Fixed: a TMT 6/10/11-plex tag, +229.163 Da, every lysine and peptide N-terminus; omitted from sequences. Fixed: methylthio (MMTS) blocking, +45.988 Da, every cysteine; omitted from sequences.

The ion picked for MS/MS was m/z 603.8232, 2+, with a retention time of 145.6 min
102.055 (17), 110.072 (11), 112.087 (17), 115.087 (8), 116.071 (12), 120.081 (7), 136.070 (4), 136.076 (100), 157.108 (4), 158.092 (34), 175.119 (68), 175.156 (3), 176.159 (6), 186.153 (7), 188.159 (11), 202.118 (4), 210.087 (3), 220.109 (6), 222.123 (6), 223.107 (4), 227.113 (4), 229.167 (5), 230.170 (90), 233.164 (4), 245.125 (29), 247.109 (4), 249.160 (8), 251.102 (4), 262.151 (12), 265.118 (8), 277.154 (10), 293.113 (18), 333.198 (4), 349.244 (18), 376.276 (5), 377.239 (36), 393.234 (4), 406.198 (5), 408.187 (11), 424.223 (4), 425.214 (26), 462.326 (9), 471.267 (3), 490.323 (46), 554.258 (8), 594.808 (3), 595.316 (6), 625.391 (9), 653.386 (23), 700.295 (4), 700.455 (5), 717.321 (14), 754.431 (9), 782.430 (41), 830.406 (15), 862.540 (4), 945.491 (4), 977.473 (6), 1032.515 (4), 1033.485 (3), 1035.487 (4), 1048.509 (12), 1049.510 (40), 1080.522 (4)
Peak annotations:
y1 +R: 175.119
y2 +S: 262.151
y3 +Y: 425.214
y4 +E: 554.258
y5 +Y: 717.321
y6 +L: 830.406
b1 +F: 377.239
b2 +L: 490.323
b3 +Y: 653.386
b4 +E: 782.430
b5 +Y: 945.491
b6 +S: 1032.515
y1-H2O: 157.108
y1-NH3: 158.092
y2-NH3: 245.125
y3-NH3: 408.187
y5-NH3: 700.295
a1: 349.244
a2: 462.326
a3: 625.391
a4: 754.431
internal YS-CO: 223.107
internal LY-CO: 249.160
internal YS: 251.102
internal YE-CO: 265.118
internal LY: 277.154
internal YE: 293.113
internal LYE: 406.198
imm E: 102.055
imm R-NH3: 112.087
imm F: 120.081
imm Y: 136.076
whole tag: 230.170
Putative peptide: FLYEYSR (high)
Calculated mass: 1205.6284 Da; Backbone bonds with an ion: 6 of 6; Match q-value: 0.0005; Observed mass: 1205.632 Da

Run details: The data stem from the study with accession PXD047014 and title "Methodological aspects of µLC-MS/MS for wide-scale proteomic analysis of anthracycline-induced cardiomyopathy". The sample analysed here came from Oryctolagus cuniculus. Sample details: strain: New Zealand White; material: left ventricular myocardium; tmt channels: daunorubicin-treated and saline control, 3 animals each. Digestion enzyme: trypsin. Acquired on Q Exactive with HCD.